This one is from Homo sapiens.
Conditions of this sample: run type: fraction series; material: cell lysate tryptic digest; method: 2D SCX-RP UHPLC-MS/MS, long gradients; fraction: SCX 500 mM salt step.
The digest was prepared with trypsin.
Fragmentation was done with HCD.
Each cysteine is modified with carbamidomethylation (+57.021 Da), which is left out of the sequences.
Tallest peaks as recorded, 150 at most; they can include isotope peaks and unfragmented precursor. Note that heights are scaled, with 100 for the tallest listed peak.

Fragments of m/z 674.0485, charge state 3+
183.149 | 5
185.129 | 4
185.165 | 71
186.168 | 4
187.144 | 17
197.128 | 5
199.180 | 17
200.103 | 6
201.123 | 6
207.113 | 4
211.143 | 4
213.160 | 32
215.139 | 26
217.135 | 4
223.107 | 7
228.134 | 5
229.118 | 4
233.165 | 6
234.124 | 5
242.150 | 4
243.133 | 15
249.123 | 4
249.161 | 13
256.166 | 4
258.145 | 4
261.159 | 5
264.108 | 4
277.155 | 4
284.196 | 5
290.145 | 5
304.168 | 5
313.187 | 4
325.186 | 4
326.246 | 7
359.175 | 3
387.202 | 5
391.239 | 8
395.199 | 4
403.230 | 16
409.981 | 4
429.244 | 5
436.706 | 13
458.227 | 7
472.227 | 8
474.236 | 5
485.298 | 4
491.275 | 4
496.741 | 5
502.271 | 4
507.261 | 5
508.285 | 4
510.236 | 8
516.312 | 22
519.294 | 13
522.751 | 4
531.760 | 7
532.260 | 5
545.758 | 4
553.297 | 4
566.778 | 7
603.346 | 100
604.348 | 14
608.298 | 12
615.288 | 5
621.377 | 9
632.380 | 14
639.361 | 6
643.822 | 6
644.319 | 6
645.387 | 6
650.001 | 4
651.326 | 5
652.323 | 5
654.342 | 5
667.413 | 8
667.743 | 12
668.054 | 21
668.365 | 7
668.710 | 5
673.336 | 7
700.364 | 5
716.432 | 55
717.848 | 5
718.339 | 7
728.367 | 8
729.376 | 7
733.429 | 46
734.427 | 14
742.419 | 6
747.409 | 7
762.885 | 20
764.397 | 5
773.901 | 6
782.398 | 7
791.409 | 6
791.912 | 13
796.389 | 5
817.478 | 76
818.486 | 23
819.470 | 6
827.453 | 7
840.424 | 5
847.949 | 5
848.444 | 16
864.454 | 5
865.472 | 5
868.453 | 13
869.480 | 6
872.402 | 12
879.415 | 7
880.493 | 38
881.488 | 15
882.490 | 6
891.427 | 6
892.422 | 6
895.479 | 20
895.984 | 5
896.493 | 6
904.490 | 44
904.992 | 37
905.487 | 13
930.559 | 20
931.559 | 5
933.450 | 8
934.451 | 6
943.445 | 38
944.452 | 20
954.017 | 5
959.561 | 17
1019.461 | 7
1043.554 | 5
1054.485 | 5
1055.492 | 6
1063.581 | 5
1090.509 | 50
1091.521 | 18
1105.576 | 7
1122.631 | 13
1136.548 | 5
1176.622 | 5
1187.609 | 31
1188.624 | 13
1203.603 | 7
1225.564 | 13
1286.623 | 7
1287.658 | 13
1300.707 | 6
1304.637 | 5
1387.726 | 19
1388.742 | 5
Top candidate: LVLIGHSIGSYFTLQMLK (confident)
Mods: none | Molecular formula: C95H154N22O24S | Precursor mass error: +0.5 ppm | Intensity explained: 32% | Bond coverage: 14 of 17 | Protein match: Lipid droplet-associated hydrolase (LDAH, Q9H6V9) | Location: 133-150 | Residues the ladder does not order: G9-S10, M16-K18
Fragment assignments: 391.239: y3 | 519.294: y4 | 632.380: y5 | 733.429: y6 | 880.493: y7 | 1043.554: y8 | 1187.609: y10 | 1300.707: y11 | 1387.726: y12 | 762.885: y13 2+ | 791.409: y14 2+ | 847.949: y15 2+ | 904.490: y16 2+ | 954.017: y17 2+ | 213.160: b2 | 326.246: b3 | 502.271: y4-NH3 | 782.398: y14-H2O 2+ | 895.479: y16-H2O 2+ | 959.561: b10-H2O | 1122.631: b11-H2O | 742.419: b14-H2O 2+ | 185.165: a2 | 668.054: parent-H2O 3+ | 668.365: parent-NH3 3+ | 258.145: int(SIG) | 284.196: int(LIG) | 474.236: int(TLQM) | 186.168: a2 iso1 | 734.427: y6 iso1 | 895.984: y16-H2O 2+ iso1 | 896.493: y16-H2O 2+ iso2 | 904.992: y16 2+ iso1 | 905.487: y16 2+ iso2